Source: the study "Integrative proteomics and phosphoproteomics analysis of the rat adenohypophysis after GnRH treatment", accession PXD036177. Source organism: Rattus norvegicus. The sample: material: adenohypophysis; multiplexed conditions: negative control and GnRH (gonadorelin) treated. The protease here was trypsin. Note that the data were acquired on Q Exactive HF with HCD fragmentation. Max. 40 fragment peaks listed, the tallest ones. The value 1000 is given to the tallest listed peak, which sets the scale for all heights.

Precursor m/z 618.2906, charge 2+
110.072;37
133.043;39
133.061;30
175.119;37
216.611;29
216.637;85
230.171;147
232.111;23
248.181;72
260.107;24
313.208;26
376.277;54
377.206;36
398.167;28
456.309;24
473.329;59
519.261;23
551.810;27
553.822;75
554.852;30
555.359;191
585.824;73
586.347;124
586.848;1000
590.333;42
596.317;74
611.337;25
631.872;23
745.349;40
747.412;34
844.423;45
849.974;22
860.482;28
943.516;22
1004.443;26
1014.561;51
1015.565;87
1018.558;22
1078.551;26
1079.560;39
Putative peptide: [TMT6plex]-C[Carbamidomethyl]GPNSVC[Carbamidomethyl]VN (65%); or anything else (35%)
Precursor neutral mass: 1234.567 Da
Matched peaks:
* 133.061 = y1
* 745.349 = b5
* 844.423 = b6
* 1004.443 = b7
* 133.043 = Imm-C(cam)
* 230.171 = cleaved tag